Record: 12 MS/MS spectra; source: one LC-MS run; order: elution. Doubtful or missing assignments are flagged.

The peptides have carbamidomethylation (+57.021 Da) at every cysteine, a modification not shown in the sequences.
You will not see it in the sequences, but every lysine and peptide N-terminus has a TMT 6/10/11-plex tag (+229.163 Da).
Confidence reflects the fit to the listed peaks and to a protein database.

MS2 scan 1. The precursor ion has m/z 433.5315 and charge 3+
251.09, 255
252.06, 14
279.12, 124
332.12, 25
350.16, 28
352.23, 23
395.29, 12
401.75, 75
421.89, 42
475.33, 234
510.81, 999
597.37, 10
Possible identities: not identified

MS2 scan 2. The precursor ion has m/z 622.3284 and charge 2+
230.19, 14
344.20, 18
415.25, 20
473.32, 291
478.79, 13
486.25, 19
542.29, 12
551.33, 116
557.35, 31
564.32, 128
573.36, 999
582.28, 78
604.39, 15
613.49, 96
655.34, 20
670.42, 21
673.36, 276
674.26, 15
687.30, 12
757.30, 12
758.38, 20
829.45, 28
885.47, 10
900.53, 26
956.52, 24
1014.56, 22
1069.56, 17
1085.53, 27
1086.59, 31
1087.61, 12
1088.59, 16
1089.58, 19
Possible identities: unassigned

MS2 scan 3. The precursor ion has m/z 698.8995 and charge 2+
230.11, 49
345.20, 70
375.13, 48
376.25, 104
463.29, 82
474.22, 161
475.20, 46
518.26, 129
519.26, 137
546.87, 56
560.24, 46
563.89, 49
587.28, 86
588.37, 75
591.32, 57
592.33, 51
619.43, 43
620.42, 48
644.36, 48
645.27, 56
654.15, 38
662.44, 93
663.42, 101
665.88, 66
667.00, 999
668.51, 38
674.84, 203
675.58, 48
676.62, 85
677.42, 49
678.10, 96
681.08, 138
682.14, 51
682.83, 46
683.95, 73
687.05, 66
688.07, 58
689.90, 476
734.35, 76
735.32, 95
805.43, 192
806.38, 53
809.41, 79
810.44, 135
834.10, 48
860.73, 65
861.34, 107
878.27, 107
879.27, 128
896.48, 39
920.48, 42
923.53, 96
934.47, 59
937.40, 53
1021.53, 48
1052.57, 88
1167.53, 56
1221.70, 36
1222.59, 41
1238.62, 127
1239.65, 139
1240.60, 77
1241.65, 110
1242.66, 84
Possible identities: unidentified

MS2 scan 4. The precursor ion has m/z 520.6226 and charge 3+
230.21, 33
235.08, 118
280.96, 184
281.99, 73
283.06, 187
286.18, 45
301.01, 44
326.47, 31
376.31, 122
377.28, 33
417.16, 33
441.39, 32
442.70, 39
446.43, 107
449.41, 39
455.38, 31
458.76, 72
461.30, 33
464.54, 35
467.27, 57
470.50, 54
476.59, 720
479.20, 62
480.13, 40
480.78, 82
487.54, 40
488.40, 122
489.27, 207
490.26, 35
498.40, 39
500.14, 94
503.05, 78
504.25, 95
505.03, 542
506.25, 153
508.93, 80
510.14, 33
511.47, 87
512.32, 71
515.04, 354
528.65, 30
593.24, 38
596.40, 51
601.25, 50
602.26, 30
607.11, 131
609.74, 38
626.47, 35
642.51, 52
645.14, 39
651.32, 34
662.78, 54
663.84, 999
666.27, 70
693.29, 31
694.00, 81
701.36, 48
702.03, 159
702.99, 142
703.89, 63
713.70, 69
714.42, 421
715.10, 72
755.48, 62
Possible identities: unidentified

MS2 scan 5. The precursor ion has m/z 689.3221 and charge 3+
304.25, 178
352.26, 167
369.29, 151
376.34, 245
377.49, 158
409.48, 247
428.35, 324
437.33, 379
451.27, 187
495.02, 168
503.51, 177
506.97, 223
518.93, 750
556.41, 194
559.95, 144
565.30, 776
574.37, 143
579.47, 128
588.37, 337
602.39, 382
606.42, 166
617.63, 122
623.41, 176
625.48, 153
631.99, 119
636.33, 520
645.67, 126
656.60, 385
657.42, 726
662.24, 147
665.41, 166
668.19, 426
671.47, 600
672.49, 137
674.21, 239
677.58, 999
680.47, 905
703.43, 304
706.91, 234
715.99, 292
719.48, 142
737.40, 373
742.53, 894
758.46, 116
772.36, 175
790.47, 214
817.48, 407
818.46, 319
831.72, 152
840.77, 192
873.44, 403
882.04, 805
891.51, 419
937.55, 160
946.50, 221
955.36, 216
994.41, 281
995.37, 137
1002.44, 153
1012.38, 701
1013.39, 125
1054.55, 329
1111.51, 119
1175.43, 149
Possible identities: unassigned

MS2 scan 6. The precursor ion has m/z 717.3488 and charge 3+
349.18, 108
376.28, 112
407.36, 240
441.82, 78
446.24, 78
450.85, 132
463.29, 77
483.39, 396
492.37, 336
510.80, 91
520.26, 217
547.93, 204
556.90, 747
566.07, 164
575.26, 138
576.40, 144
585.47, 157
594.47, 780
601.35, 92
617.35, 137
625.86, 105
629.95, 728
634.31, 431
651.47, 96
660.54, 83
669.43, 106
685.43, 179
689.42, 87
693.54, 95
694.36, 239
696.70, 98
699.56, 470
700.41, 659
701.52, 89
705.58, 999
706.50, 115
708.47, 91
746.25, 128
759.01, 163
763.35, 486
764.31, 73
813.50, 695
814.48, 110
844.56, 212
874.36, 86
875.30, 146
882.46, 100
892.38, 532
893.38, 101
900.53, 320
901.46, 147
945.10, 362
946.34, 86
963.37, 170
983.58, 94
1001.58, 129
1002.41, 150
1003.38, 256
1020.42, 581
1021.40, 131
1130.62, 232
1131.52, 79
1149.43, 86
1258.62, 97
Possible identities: none found

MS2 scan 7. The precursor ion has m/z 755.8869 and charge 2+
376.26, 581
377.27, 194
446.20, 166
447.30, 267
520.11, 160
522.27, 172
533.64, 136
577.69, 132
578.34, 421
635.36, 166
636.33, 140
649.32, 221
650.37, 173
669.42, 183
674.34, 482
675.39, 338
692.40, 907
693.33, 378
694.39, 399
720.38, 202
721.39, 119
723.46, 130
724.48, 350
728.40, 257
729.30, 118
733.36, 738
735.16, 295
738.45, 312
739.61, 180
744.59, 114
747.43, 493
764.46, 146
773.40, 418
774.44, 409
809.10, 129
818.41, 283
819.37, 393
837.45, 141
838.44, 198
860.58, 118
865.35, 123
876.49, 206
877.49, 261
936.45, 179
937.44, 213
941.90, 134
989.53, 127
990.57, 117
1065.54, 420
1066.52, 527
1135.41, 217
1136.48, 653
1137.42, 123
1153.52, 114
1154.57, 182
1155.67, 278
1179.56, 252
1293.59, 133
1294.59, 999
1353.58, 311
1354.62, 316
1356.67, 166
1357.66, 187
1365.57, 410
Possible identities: none found

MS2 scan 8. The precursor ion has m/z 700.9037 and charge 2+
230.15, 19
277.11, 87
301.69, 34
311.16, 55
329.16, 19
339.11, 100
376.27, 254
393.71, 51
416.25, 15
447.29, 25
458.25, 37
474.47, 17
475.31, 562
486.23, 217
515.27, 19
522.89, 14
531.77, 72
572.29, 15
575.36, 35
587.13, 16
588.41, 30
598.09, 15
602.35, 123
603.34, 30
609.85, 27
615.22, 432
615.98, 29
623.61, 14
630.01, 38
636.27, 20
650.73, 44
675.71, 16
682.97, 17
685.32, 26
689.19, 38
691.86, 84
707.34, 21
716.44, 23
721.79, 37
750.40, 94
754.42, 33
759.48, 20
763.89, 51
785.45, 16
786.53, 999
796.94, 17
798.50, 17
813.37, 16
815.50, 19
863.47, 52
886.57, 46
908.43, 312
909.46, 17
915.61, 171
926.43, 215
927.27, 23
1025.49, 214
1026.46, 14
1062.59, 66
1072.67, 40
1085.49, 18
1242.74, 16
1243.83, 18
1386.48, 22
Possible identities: unidentified

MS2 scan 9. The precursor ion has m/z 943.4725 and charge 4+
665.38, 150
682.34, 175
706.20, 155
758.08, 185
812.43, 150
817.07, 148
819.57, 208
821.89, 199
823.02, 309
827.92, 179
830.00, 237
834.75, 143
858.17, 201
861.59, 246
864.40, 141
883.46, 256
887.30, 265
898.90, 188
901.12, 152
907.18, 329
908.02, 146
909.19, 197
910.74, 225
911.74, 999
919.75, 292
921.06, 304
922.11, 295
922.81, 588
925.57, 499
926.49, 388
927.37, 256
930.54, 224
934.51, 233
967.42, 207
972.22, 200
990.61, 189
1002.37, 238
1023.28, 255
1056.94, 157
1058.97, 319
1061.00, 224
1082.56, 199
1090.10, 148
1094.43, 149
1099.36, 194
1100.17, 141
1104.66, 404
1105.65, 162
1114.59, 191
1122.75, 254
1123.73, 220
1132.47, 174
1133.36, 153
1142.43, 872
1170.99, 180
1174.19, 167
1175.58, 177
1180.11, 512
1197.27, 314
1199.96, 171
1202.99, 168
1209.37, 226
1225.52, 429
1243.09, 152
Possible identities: unknown

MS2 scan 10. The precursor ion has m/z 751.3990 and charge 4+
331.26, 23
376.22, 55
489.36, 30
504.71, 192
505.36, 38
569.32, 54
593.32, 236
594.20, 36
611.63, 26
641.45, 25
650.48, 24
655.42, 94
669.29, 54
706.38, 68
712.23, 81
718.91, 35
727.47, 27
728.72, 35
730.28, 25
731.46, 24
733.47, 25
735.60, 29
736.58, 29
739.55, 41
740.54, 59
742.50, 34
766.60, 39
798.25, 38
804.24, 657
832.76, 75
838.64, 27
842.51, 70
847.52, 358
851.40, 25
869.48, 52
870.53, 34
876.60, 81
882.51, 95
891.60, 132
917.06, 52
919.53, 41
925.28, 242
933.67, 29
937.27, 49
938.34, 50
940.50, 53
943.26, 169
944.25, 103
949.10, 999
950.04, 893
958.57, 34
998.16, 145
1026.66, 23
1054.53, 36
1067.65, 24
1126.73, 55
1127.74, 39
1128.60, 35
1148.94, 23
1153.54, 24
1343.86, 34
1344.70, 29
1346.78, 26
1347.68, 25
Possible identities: unidentified

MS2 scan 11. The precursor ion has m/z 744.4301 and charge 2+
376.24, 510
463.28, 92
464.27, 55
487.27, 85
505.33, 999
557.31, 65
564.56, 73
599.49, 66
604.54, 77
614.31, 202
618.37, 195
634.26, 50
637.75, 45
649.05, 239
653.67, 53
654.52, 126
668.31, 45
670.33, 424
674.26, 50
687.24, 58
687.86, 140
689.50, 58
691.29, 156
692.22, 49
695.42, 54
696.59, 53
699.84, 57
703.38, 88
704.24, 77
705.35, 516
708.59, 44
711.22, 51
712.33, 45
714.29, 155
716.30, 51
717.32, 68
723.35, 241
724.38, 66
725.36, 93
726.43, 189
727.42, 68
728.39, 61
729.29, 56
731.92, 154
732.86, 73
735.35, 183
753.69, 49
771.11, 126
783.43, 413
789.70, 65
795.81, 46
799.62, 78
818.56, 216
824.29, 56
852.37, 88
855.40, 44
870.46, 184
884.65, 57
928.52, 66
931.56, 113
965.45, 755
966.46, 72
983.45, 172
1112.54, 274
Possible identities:
1. FSVGYTVEK (confidence 85%)
Matched intensity: 45%
Matched peaks:
376.24, 510 "y(1)"
463.28, 92 "y(6)++"
464.27, 55 "b(2)"
487.27, 85 "y(2)-H2O"
505.33, 999 "y(2)"
557.31, 65 "unknown"
564.56, 73 "unknown"
599.49, 66 "unknown"
604.54, 77 "unknown"
614.31, 202 "unknown"
618.37, 195 "unknown"
634.26, 50 "unknown"
637.75, 45 "unknown"
649.05, 239 "unknown"
653.67, 53 "unknown"
654.52, 126 "unknown"
668.31, 45 "unknown"
670.33, 424 "unknown"
674.26, 50 "unknown"
687.24, 58 "unknown"
687.86, 140 "unknown"
689.50, 58 "unknown"
691.29, 156 "unknown"
692.22, 49 "unknown"
695.42, 54 "unknown"
696.59, 53 "unknown"
699.84, 57 "unknown"
703.38, 88 "unknown"
704.24, 77 "unknown"
705.35, 516 "y(4)"
708.59, 44 "unknown"
711.22, 51 "unknown"
712.33, 45 "unknown"
714.29, 155 "unknown"
716.30, 51 "unknown"
717.32, 68 "unknown"
723.35, 241 "unknown"
724.38, 66 "unknown"
725.36, 93 "unknown"
726.43, 189 "unknown"
727.42, 68 "unknown"
728.39, 61 "unknown"
729.29, 56 "unknown"
731.92, 154 "unknown"
732.86, 73 "unknown"
735.35, 183 "prec-H2O++"
753.69, 49 "unknown"
771.11, 126 "unknown"
783.43, 413 "b(5)"
789.70, 65 "unknown"
795.81, 46 "unknown"
799.62, 78 "unknown"
818.56, 216 "unknown"
824.29, 56 "unknown"
852.37, 88 "unknown"
855.40, 44 "unknown"
870.46, 184 "unknown"
884.65, 57 "unknown"
928.52, 66 "unknown"
931.56, 113 "unknown"
965.45, 755 "b(7)-H2O"
966.46, 72 "b(7)-H2O isotope"
983.45, 172 "b(7)"
1112.54, 274 "b(8)"

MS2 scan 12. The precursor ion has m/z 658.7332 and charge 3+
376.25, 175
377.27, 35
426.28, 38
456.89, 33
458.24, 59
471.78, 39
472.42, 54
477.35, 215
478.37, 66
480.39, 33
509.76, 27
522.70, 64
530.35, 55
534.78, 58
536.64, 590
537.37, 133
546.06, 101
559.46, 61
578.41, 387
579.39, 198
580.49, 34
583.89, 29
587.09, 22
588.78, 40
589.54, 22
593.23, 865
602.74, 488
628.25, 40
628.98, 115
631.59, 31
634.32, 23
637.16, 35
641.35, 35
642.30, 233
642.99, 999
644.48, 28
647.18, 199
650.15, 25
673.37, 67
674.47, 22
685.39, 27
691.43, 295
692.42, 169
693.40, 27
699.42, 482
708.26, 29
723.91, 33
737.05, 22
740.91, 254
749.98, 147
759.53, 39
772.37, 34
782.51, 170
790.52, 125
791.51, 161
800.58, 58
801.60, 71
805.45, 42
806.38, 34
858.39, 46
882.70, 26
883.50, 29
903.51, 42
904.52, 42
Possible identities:
1. WLLYHELVLTTK (confidence 99%)
Matched intensity: 45%
Matched peaks:
376.25, 175 "y(1)"
377.27, 35 "y(1) isotope"
426.28, 38 "unknown"
456.89, 33 "unknown"
458.24, 59 "unknown"
471.78, 39 "unknown"
472.42, 54 "unknown"
477.35, 215 "y(2)"
478.37, 66 "y(2) isotope"
480.39, 33 "unknown"
509.76, 27 "unknown"
522.70, 64 "unknown"
530.35, 55 "unknown"
534.78, 58 "unknown"
536.64, 590 "b(6)++"
537.37, 133 "unknown"
546.06, 101 "unknown"
559.46, 61 "unknown"
578.41, 387 "y(3)"
579.39, 198 "y(3) isotope"
580.49, 34 "unknown"
583.89, 29 "unknown"
587.09, 22 "unknown"
588.78, 40 "unknown"
589.54, 22 "unknown"
593.23, 865 "b(7)++"
602.74, 488 "unknown"
628.25, 40 "unknown"
628.98, 115 "unknown"
631.59, 31 "unknown"
634.32, 23 "unknown"
637.16, 35 "unknown"
641.35, 35 "unknown"
642.30, 233 "b(8)++ or b(3)"
642.99, 999 "unknown"
644.48, 28 "unknown"
647.18, 199 "unknown"
650.15, 25 "unknown"
673.37, 67 "unknown"
674.47, 22 "unknown"
685.39, 27 "unknown"
691.43, 295 "y(4)"
692.42, 169 "y(4) isotope"
693.40, 27 "unknown"
699.42, 482 "unknown"
708.26, 29 "unknown"
723.91, 33 "unknown"
737.05, 22 "unknown"
740.91, 254 "b(10)-H2O++ or b(10)-NH3++"
749.98, 147 "unknown"
759.53, 39 "unknown"
772.37, 34 "unknown"
782.51, 170 "unknown"
790.52, 125 "y(5)"
791.51, 161 "unknown"
800.58, 58 "unknown"
801.60, 71 "unknown"
805.45, 42 "b(4)"
806.38, 34 "unknown"
858.39, 46 "unknown"
882.70, 26 "unknown"
883.50, 29 "unknown"
903.51, 42 "y(6)"
904.52, 42 "unknown"

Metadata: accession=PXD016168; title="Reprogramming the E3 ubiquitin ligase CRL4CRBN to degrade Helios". Organism: Homo sapiens. The sample: run type: fraction series; strain: Jurkat; material: cells; health: T-cell acute lymphoblastic leukemia cell line; time: 4 hours; tmt channels: vehicle (DMSO) x3, ALV1 1 µM, ALV2 1 µM; fraction: 4. Proteolysis: trypsin. Peptides were fragmented with CID and the spectra were recorded on Orbitrap Fusion Lumos. The fragment scans are low resolution (about ±0.5 m/z).